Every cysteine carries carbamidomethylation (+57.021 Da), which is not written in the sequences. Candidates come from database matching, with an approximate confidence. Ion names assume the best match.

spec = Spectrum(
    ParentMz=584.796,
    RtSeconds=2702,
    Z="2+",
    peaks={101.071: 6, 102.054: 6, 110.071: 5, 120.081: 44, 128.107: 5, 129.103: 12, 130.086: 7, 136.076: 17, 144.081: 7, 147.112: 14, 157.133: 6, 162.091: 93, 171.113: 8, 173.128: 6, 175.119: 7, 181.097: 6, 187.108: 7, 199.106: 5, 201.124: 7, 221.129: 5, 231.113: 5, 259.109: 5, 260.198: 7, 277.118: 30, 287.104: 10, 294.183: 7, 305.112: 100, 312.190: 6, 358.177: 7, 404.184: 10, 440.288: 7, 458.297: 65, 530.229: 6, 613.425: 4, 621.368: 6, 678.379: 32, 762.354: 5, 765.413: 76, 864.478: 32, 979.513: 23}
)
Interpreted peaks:
147.112,y1
260.198,y2
458.297,y4
621.368,y5
678.379,y6
765.413,y7
864.478,y8
979.513,y9
305.112,b2
404.184,b3
129.103,y1-H2O
130.086,y1-NH3
440.288,y4-H2O
287.104,b2-H2O
530.229,b5-H2O
162.091,a1
277.118,a2
171.113,internal PT-CO
181.097,internal PT-H2O
187.108,internal VS
199.106,internal PT
294.183,internal PTI-H2O
312.190,internal PTI
120.081,F immonium
136.076,Y immonium
Sequence: (+42.01)-FDVSGYPTIK - 50%; or (+42.01)-FDVSGYPTLK - 50%
I/L variants: identical fragment masses.
Precursor neutral mass: 1167.577 Da

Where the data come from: The origin of the sample is Homo sapiens. Proteins were digested with trypsin. Fragmentation | HCD.